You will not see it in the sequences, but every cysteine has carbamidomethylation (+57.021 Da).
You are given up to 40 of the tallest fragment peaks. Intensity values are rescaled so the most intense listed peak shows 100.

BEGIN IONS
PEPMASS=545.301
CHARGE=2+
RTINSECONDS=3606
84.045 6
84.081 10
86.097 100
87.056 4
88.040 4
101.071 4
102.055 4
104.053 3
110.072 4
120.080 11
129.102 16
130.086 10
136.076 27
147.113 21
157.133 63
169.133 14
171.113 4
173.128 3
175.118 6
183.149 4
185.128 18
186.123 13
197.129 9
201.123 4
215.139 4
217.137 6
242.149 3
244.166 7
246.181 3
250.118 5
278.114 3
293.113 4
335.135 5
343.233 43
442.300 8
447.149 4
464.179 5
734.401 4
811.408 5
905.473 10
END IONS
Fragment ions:
mz,ion
147.113,y1 +K
246.181,y2 +V
343.233,y3 +P
442.300,y4 +V
734.401,y6 +YE
905.473,y8 +GN
185.128,b2 +AL
242.149,b3 +G
129.102,y1-18
130.086,y1-17
157.133,a2
169.133,int. VP-28
171.113,int. LG
197.129,int. VP
250.118,int. NY-28
278.114,int. NY
293.113,int. YE
335.135,int. GNY
464.179,int. GNYE
84.045,immonium E-18
84.081,immonium K-17
86.097,immonium L/I
87.056,immonium N
102.055,immonium E
136.076,immonium Y
Call: ALGNYEVPVK
Estimated probability: 0.99
Matched intensity: 83% | Bond coverage: 7 of 9 | Measured neutral mass: 1088.587 Da | Residues whose order the peaks leave open: A1-L2, Y5-E6

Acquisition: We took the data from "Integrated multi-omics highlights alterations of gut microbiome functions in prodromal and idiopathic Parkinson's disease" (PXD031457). Sample conditions: organism: human gut metagenome; material: feces. For digestion, trypsin was used. Instrument | Q Exactive HF.